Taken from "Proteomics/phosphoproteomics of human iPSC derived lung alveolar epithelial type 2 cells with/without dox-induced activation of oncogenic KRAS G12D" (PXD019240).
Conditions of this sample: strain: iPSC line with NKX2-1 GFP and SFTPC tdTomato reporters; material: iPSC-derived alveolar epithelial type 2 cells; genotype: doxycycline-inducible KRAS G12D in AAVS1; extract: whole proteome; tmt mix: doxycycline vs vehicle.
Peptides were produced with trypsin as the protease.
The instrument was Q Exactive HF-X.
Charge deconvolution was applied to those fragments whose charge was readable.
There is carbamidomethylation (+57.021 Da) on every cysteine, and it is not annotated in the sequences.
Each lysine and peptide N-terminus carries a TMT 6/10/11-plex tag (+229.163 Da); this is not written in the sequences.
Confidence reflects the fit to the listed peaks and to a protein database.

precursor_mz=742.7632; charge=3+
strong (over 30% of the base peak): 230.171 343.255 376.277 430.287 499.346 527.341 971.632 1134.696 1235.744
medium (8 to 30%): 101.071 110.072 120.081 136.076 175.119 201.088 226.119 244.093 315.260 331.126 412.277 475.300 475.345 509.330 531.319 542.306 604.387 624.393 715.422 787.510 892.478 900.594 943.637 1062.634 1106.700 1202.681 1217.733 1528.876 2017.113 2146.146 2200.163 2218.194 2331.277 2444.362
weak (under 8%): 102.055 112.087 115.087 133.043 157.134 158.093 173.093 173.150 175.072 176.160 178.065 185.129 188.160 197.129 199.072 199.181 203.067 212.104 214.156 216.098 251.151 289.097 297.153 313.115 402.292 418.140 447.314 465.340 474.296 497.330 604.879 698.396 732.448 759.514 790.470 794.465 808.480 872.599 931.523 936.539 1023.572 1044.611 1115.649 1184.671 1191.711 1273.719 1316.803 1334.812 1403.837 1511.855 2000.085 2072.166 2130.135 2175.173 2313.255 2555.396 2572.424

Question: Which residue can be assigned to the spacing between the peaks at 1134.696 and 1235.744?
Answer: The difference is 101.048, which corresponds to threonine (T), residue mass 101.048.

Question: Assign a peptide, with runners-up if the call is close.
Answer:
1) AKELAYTVCQEVK (prob. 99%)

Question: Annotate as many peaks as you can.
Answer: 376.277 is y1 | 475.345 is y2 | 604.387 is y3 | 732.448 is y4 | 892.478 is y5 | 787.510 is b3 | 900.594 is b4 | 971.632 is b5 | 1134.696 is b6 | 1235.744 is b7 | 1334.812 is b8 | 715.422 is y4-NH3 | 1217.733 is b7-H2O | 1316.803 is b8-H2O | 759.514 is a3 | 872.599 is a4 | 943.637 is a5 | 1106.700 is a6 | 418.140 is int. CQE | 101.071 is immonium Q | 102.055 is immonium E | 133.043 is immonium C(cam) | 136.076 is immonium Y | 230.171 is whole tag

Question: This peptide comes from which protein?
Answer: Tryptophan--tRNA ligase, mitochondrial (WARS2, Q9UGM6), residues 342 to 354.

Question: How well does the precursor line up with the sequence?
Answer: That is an error of -0.9 ppm, since the calculated m/z is 742.7639.

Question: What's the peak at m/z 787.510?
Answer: For m/z 787.510, the assignment is b3: the first 3 residues (AKE), charge 1+.